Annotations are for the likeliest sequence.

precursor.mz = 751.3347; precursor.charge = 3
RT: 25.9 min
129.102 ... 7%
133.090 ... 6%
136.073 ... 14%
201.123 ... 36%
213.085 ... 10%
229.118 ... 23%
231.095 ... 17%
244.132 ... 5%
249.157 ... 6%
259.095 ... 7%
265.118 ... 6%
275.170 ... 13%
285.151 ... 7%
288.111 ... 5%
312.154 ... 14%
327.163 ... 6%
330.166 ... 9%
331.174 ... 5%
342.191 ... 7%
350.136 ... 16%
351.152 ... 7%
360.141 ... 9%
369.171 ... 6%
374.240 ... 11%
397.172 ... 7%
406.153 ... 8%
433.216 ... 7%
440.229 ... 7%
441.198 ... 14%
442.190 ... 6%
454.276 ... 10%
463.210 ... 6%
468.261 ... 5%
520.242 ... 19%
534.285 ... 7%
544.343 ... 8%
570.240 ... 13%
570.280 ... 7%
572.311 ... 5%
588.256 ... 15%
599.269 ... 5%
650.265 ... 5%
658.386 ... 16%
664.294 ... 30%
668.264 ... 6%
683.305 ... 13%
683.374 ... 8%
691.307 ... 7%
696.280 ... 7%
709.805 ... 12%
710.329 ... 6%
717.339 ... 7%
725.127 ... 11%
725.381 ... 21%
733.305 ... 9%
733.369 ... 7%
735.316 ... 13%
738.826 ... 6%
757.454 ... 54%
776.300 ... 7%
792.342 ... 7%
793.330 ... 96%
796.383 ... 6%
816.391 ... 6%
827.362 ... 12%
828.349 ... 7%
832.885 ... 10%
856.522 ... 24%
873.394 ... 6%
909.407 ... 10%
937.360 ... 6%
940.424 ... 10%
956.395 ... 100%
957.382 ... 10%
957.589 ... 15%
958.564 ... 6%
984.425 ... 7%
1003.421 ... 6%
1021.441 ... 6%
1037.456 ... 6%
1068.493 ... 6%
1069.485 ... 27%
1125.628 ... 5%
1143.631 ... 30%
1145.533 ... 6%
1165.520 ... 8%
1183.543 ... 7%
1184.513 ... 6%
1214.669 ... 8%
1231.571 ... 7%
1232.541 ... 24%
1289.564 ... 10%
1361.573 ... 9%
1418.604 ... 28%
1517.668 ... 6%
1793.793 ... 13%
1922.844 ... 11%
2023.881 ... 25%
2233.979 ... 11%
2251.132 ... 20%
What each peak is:
696.280,y3
793.330,y4
397.172,y4++
956.395,y5
1069.485,y6
1232.541,y7
1361.573,y8
1418.604,y9
709.805,y9++
1517.668,y10
832.885,y11++
1793.793,y12
1922.844,y13
2023.881,y14
229.118,b2
330.166,b3
588.256,b5
735.316,b6
776.300,y4-NH3
1003.421,y14-H2O++
312.154,b3-H2O
441.198,b4-H2O
570.240,b5-H2O
816.391,b7-H2O
873.394,b8-H2O
1165.520,b10-H2O
201.123,a2
350.136,internal GEY
360.141,internal TEE
136.073,Y immonium
Best match: DLTEEFVGEYIYPC(+305.07)LR, high, 85%
Modified residues: glutathionylation on C14
Formula: C99H146N22O34S2
Error: +0.4 ppm
Backbone bonds with an ion: 12 of 15
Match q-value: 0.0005

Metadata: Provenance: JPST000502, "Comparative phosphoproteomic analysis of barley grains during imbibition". Recorded for this sample: organism: Hordeum vulgare; strain: Golden Promise; material: embryo; extract: phosphopeptide enrichment (HAMMOC, titania). Enzymatic digestion was performed using trypsin. The mass spectrometer was TripleTOF 5600.